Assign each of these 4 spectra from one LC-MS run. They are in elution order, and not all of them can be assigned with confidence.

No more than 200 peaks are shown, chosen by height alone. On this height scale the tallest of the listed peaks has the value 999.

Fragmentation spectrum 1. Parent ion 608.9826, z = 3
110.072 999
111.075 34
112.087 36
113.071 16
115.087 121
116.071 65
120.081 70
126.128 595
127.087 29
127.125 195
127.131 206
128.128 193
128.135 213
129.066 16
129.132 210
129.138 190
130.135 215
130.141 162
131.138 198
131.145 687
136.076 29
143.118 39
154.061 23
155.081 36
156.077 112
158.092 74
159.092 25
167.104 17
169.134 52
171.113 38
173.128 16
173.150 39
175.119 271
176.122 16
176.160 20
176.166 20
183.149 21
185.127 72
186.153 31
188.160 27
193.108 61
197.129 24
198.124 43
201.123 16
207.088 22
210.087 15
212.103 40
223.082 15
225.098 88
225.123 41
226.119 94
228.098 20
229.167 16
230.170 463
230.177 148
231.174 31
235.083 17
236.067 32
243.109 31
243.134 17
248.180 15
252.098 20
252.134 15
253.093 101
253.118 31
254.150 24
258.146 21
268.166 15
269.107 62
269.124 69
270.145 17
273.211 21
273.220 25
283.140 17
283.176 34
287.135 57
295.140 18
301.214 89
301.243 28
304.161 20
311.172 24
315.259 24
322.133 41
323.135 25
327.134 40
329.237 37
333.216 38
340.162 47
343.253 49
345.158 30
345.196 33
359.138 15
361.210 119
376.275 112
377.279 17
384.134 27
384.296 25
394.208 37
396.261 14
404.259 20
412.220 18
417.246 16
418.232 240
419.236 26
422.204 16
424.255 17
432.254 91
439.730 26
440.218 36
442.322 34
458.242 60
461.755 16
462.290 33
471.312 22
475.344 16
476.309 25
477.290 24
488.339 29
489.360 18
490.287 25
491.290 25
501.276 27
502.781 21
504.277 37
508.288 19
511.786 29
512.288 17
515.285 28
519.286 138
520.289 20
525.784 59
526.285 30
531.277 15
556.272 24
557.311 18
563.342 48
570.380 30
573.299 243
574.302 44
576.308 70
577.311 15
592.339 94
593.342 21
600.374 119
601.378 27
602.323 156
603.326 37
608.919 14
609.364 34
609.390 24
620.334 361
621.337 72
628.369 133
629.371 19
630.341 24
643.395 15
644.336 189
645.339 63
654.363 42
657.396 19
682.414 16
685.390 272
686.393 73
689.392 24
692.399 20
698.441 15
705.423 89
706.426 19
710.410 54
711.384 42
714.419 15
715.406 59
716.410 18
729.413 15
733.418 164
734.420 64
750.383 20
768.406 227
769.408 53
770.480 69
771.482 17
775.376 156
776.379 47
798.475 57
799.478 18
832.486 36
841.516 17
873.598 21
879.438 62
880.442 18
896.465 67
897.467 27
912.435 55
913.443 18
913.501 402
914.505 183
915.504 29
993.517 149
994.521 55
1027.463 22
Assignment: [TMT6plex]-MGPLGLDHMAS[Dehydrated]SIER
Est. probability: 0.85
Also possible: [TMT6plex]-MGPLGLDHMASS[Dehydrated]IER, probability 0.05
Localization is not certain.
Mods: a TMT 6/10/11-plex tag on the N-terminus and dehydration on S11 | Molecular formula: C75[13C]4H130N21[15N]O23S2 | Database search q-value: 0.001 | Species: Homo sapiens | Neutral mass: 1823.926 Da
Fragment annotation (best match): {"110.072": "Imm-H", "111.075": "Imm-H isotope", "112.087": "Imm-R-NH3", "126.128": "reporter ion", "127.125": "reporter ion", "127.131": "reporter ion", "128.128": "reporter ion", "128.135": "reporter ion", "129.132": "reporter ion", "129.138": "reporter ion", "130.135": "reporter ion", "130.141": "reporter ion", "131.138": "reporter ion", "131.145": "reporter ion", "158.092": "y1-NH3+", "175.119": "y1+", "176.122": "y1+ isotope", "210.087": "AS[Dehydrated]S-H2O internal", "228.098": "AS[Dehydrated]S internal", "230.170": "intact tag", "231.174": "intact tag isotope", "252.134": "S[Dehydrated]SI-H2O internal", "268.166": "GPL internal", "270.145": "S[Dehydrated]SI internal", "287.135": "y2-NH3+", "304.161": "y2+", "333.216": "a1+", "359.138": "MAS[Dehydrated]S internal", "361.210": "b1+", "384.134": "DHM internal", "417.246": "y3+", "418.232": "b2+", "419.236": "b2+ isotope", "504.277": "y4+", "515.285": "b3+", "525.784": "b8++", "526.285": "b8++ isotope", "556.272": "y5-NH3+", "573.299": "y5+", "574.302": "y5+ isotope", "600.374": "a4+", "601.378": "a4+ isotope", "628.369": "b4+", "629.371": "b4+ isotope", "644.336": "y6+", "645.339": "y6+ isotope", "657.396": "a5+", "685.390": "b5+", "686.393": "b5+ isotope", "770.480": "a6+", "771.482": "a6+ isotope", "775.376": "y7+", "776.379": "y7+ isotope", "798.475": "b6+", "799.478": "b6+ isotope", "912.435": "y8+", "913.443": "y8+ isotope", "913.501": "b7+", "914.505": "b7+ isotope", "915.504": "b7+ 2nd isotope", "1027.463": "y9+"}

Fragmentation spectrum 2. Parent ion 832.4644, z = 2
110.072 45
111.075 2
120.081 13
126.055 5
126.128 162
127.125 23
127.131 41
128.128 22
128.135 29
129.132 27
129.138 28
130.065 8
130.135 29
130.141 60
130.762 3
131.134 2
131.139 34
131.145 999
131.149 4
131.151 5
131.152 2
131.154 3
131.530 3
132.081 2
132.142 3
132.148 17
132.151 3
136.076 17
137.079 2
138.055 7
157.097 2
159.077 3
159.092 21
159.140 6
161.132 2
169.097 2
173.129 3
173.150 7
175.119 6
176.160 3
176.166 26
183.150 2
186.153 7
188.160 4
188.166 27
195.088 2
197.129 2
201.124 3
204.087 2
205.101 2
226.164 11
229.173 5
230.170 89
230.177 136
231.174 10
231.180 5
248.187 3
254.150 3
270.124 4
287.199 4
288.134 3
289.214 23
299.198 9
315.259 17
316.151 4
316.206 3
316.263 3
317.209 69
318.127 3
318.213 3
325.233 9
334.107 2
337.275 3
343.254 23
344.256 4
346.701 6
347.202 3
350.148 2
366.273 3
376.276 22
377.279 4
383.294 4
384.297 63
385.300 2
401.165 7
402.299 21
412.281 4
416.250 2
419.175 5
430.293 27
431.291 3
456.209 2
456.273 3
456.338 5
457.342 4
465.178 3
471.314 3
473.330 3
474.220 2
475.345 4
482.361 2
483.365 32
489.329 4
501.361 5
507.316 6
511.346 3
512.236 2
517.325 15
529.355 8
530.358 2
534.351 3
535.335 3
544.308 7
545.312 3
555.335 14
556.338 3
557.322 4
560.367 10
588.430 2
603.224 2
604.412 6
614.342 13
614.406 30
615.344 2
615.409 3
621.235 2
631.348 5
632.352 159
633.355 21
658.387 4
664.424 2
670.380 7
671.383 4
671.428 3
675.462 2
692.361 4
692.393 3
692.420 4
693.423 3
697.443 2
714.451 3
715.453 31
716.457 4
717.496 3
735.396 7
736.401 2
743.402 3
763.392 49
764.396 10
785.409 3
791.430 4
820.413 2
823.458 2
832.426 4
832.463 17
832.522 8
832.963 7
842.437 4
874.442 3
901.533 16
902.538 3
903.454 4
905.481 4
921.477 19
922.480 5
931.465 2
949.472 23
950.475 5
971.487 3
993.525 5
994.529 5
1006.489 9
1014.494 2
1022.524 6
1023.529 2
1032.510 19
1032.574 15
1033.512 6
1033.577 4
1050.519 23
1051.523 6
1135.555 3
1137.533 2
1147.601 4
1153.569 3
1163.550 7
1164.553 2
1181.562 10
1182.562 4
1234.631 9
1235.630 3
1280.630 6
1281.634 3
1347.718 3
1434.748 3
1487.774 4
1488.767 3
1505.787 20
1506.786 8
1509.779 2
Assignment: [TMT6plex]-LSVYWDYMK[TMT6plex] isolated at M+1
Est. probability: 0.90
Mods: a TMT 6/10/11-plex tag on the N-terminus and a TMT 6/10/11-plex tag on K9 | Molecular formula: C74[13C]8H121N13[15N]2O19S | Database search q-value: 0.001 | Species: Homo sapiens | Neutral mass: 1662.914 Da (M+1 peak)
Fragment annotation: {"126.128": "reporter ion", "127.125": "reporter ion", "127.131": "reporter ion", "128.128": "reporter ion", "128.135": "reporter ion", "129.132": "reporter ion", "129.138": "reporter ion", "130.135": "reporter ion", "130.141": "reporter ion", "131.134": "reporter ion", "131.139": "reporter ion", "131.145": "reporter ion", "131.149": "reporter ion", "131.151": "reporter ion", "136.076": "Imm-Y", "137.079": "Imm-Y isotope", "159.092": "Imm-W", "230.170": "intact tag", "231.174": "intact tag isotope", "315.259": "a1+", "316.263": "a1+ isotope", "343.254": "b1+", "344.256": "b1+ isotope", "376.276": "y1+", "377.279": "y1+ isotope", "501.361": "a3+", "507.316": "y2+", "511.346": "b3-H2O+", "529.355": "b3+", "530.358": "b3+ isotope", "664.424": "a4+", "670.380": "y3+", "671.383": "y3+ isotope", "692.420": "b4+", "693.423": "b4+ isotope", "785.409": "y4+", "971.487": "y5+", "993.525": "b6+", "994.529": "b6+ isotope"}

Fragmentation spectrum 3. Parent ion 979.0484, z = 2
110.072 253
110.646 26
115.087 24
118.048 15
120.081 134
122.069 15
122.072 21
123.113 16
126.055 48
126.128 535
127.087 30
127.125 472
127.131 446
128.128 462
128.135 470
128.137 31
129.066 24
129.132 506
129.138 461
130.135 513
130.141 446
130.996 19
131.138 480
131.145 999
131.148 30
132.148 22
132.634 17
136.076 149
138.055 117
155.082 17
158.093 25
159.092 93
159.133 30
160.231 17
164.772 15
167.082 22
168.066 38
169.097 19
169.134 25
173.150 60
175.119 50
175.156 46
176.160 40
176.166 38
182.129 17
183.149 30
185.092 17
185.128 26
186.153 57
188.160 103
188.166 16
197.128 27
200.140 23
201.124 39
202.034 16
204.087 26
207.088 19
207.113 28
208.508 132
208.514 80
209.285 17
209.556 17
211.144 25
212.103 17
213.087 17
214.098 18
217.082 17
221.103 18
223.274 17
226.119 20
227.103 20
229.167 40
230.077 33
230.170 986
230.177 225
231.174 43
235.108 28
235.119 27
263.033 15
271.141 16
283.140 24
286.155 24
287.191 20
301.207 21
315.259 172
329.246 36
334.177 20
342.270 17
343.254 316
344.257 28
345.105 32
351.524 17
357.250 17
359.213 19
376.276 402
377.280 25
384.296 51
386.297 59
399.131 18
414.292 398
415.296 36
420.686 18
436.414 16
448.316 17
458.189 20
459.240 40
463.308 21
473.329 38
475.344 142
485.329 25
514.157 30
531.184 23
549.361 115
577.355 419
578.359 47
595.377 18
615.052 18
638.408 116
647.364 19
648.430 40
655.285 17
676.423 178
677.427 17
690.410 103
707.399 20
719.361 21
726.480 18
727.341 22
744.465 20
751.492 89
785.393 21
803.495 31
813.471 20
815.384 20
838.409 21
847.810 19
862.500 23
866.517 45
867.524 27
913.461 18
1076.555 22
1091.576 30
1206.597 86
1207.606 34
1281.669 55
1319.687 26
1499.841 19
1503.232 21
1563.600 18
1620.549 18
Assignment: [TMT6plex]-LAYVWNN[Deamidated]DIYVK[TMT6plex]
Est. probability: 0.80
Also possible: [TMT6plex]-LAYVWN[Deamidated]NDIYVK[TMT6plex], probability 0.15
Localization is not certain.
Species: Homo sapiens | Neutral mass: 1956.082 Da
Fragment annotation (best match): {"126.128": "reporter ion", "127.125": "reporter ion", "127.131": "reporter ion", "128.128": "reporter ion", "128.135": "reporter ion", "128.137": "reporter ion", "129.132": "reporter ion", "129.138": "reporter ion", "130.135": "reporter ion", "130.141": "reporter ion", "131.138": "reporter ion", "131.145": "reporter ion", "131.148": "reporter ion", "132.148": "reporter ion isotope", "136.076": "Imm-Y", "159.092": "Imm-W", "207.113": "AY-CO internal", "230.077": "NN[Deamidated] internal", "230.170": "intact tag", "231.174": "intact tag isotope", "235.108": "AY internal", "286.155": "VW internal", "315.259": "a1+", "334.177": "AYV internal", "343.254": "b1+", "344.257": "b1+ isotope", "345.105": "NN[Deamidated]D internal", "376.276": "y1+", "377.280": "y1+ isotope", "386.297": "a2+", "414.292": "b2+", "415.296": "b2+ isotope", "458.189": "NN[Deamidated]DI internal", "475.344": "y2+", "531.184": "WNN[Deamidated]D internal", "549.361": "a3+", "577.355": "b3+", "578.359": "b3+ isotope", "638.408": "y3+", "648.430": "a4+", "676.423": "b4+", "677.427": "b4+ isotope", "751.492": "y4+", "862.500": "b5+", "866.517": "y5+", "867.524": "y5+ isotope", "1091.576": "b7+", "1206.597": "b8+", "1207.606": "b8+ isotope", "1281.669": "y8+", "1319.687": "b9+"}

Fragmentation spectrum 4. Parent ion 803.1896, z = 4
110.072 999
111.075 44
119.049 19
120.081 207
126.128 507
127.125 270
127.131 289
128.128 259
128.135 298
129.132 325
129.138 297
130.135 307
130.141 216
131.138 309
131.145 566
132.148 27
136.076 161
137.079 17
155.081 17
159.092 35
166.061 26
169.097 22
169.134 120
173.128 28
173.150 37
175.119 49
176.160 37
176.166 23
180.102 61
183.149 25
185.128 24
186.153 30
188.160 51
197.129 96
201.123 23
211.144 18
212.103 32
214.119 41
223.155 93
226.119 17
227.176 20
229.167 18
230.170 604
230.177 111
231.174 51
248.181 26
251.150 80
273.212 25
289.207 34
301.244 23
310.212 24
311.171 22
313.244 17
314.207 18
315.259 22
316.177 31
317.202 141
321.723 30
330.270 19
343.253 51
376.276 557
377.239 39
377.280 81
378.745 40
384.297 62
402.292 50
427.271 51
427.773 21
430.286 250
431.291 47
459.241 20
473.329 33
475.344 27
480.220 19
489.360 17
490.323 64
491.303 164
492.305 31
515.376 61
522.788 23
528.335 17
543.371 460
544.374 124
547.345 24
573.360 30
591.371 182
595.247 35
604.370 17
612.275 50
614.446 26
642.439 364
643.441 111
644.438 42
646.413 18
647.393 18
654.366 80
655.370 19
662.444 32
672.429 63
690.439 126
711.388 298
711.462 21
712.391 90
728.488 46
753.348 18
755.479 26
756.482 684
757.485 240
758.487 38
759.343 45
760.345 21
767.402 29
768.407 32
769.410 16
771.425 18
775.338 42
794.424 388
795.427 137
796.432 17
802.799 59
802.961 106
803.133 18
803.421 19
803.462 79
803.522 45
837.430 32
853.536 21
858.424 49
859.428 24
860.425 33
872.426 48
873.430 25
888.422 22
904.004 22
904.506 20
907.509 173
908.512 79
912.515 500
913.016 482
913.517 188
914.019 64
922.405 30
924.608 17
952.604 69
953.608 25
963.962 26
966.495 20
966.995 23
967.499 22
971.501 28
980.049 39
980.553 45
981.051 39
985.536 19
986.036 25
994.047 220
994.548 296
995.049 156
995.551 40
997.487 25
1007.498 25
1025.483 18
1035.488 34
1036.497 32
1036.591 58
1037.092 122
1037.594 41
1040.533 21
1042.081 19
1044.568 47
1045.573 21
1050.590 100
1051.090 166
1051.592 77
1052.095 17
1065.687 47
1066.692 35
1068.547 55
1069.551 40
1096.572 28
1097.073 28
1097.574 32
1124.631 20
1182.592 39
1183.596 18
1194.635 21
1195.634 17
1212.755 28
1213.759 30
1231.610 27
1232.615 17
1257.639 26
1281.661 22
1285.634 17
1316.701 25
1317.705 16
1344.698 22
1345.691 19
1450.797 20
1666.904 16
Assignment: [TMT6plex]-SLLVNPVLFPNREDYIHLM[Oxidation]GYDK[TMT6plex] isolated at M+2
Est. probability: 0.99
Mods: a TMT 6/10/11-plex tag on the N-terminus, oxidation on M19 and a TMT 6/10/11-plex tag on K23 | Molecular formula: C142[13C]8H233N33[15N]2O40S | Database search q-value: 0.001 | Species: Homo sapiens | Neutral mass: 3208.729 Da (M+2 peak)
Fragment annotation: {"110.072": "Imm-H", "111.075": "Imm-H isotope", "120.081": "Imm-F", "126.128": "reporter ion", "127.125": "reporter ion", "127.131": "reporter ion", "128.128": "reporter ion", "128.135": "reporter ion", "129.132": "reporter ion", "129.138": "reporter ion", "130.135": "reporter ion", "130.141": "reporter ion", "131.138": "reporter ion", "131.145": "reporter ion", "132.148": "reporter ion isotope", "136.076": "Imm-Y", "137.079": "Imm-Y isotope", "169.134": "PV-CO internal", "197.129": "PV internal", "212.103": "NP internal", "214.119": "VN internal", "223.155": "IH-CO internal", "227.176": "LL internal", "230.170": "intact tag", "231.174": "intact tag isotope", "251.150": "IH internal", "289.207": "a1+", "310.212": "PVL internal", "311.171": "VNP internal", "317.202": "b1+", "376.276": "y1+", "377.280": "y1+ isotope", "402.292": "a2+", "430.286": "b2+", "431.291": "b2+ isotope", "491.303": "y2+", "492.305": "y2+ isotope", "515.376": "a3+", "543.371": "b3+", "544.374": "b3+ isotope", "612.275": "PNRED internal", "614.446": "a4+", "642.439": "b4+", "643.441": "b4+ isotope", "654.366": "y3+", "655.370": "y3+ isotope", "711.388": "y4+", "712.391": "y4+ isotope", "728.488": "a5+", "756.482": "b5+", "757.485": "b5+ isotope", "758.487": "b5+ 2nd isotope", "775.338": "PNREDY internal", "794.424": "y5-CH4SO+", "795.427": "y5-CH4SO+ isotope", "796.432": "y5-CH4SO+ 2nd isotope", "853.536": "b6+", "858.424": "y5+", "859.428": "y5+ isotope", "860.425": "y5+ 2nd isotope", "904.004": "b14-NH3++", "904.506": "b14-NH3++ isotope", "907.509": "y6-CH4SO+", "908.512": "y6-CH4SO+ isotope", "912.515": "b14++", "913.016": "b14++ isotope", "913.517": "b14++ 2nd isotope", "914.019": "b14++ 3rd isotope", "924.608": "a7+", "952.604": "b7+", "953.608": "b7+ isotope", "971.501": "y6+", "985.536": "b15-NH3++", "986.036": "b15-NH3++ isotope", "994.047": "b15++", "994.548": "b15++ isotope", "995.049": "b15++ 2nd isotope", "995.551": "b15++ 3rd isotope", "1042.081": "b16-NH3++", "1044.568": "y7-CH4SO+", "1045.573": "y7-CH4SO+ isotope", "1050.590": "b16++", "1051.090": "b16++ isotope", "1051.592": "b16++ 2nd isotope", "1052.095": "b16++ 3rd isotope", "1065.687": "b8+", "1066.692": "b8+ isotope", "1212.755": "b9+", "1213.759": "b9+ isotope"}

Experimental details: Sampled organism(s): Homo sapiens. Human cells were infected with SARS-CoV-2 and their proteome and translatome were profiled at 2, 6, 10 and 24 hours after infection. Samples were multiplexed with TMT labelling, with a bridge channel of control sample, and the pooled multiplex was fractionated by high-pH reversed-phase chromatography. Protein cleavage by trypsin. The measurements used Q Exactive HF as the mass spectrometer and HCD for fragmentation.